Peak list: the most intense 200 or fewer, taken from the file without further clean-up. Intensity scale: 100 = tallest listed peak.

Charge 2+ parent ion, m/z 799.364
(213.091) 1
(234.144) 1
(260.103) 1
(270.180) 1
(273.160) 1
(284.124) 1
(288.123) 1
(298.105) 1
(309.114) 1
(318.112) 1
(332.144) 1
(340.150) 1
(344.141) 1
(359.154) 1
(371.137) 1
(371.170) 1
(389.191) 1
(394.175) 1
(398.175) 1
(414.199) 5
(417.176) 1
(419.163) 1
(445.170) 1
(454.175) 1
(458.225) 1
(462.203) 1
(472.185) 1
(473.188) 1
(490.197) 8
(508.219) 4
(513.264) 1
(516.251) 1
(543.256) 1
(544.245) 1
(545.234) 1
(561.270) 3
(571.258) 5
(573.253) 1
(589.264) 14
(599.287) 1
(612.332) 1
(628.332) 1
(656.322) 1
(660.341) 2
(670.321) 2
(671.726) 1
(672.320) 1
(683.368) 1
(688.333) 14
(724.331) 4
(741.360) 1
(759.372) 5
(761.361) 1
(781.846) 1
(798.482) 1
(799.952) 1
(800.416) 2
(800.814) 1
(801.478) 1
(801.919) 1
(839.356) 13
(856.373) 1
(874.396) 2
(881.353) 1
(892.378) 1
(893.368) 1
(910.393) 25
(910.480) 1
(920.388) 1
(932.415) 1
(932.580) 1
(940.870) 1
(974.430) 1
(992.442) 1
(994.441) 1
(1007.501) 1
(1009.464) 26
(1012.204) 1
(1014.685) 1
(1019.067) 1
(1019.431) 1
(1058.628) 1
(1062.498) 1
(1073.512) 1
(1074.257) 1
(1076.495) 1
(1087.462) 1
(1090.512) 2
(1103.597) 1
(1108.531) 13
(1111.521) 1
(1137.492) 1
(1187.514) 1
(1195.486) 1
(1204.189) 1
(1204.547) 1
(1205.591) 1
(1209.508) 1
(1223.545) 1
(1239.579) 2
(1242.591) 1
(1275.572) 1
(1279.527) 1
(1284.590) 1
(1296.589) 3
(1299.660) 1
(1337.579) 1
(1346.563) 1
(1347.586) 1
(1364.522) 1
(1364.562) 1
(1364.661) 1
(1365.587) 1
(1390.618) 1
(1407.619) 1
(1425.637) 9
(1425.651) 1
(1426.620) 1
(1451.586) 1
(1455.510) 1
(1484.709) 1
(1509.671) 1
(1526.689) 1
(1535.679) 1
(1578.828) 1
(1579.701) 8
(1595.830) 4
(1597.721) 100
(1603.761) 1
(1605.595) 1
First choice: ATEGM[Oxidation]VVADK[Lactyl]NC[Carbamidomethyl]SK [very low]
Neutral mass: 1596.713 Da
Peak labels: 234.144 is y2 +SK | 394.175 is y3 +C[Carbamidomethyl] | 508.219 is y4 +N | 1239.579 is y10 | 1296.589 is y11 +G | 1425.637 is y12 +E | 1526.689 is y13 +T | 359.154 is b4 | 1090.512 is b10 | 1204.547 is b11 +N | 1407.619 is y12-H2O | 1509.671 is y13-NH3 | 284.124 is b3-H2O | 1187.514 is b11-NH3 | 1346.563 is b12-H2O | 1597.721 is prec

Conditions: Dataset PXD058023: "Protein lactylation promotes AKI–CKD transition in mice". Sample organism: Mus musculus. Experimental condition: material: kidney. The protease here was trypsin. Instrument for these spectra: timsTOF Pro. Processing: isotope clusters collapsed and converted to charge 1; other peaks left as measured.